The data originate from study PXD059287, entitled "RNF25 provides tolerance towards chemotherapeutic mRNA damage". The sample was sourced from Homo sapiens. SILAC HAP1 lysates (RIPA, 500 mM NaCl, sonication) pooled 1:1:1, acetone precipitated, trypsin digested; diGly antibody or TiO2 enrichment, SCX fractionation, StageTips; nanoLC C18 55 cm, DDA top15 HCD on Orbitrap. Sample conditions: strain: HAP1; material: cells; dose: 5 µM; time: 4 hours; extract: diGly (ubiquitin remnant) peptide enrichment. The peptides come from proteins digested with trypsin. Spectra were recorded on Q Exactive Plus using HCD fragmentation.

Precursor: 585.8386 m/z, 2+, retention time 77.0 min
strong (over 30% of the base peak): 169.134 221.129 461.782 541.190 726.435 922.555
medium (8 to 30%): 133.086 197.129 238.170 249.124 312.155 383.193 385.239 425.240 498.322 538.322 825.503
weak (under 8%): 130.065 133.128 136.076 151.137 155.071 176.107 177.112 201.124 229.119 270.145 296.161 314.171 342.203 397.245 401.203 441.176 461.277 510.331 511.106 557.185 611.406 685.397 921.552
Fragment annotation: a2 = 221.13, y6 = 726.44, y8 = 922.56, int(PV-CO) = 169.13, y8^2+ = 461.78, int(PVD) = 312.16, y7 = 825.50, int(PVDI) = 425.24, y4 = 498.32, y3 = 385.24, b2 = 249.12, int(PV) = 197.13, int(PVDIL) = 538.32, y2 = 238.17, y5 = 611.41, int(DIL) = 342.20, y1 = 151.14, int(PVDILF) = 685.40, int(ILFS) = 461.28, y1-H2O = 133.13, int(DI) = 229.12, int(DI-CO) = 201.12
Best hit: TFPVDILFSK[Label:2H(4)] (confident, 99%)
Modifications: a SILAC label on K10
Formula: C57H83[2H]4N11O15
Calculated monoisotopic mass: 1169.6634 Da
Error: -0.7 ppm
Protein match: Pre-mRNA-splicing factor ATP-dependent RNA helicase PRP16 (DHX38, Q92620)
Protein's organism: Homo sapiens
Measured neutral mass: 1169.663 Da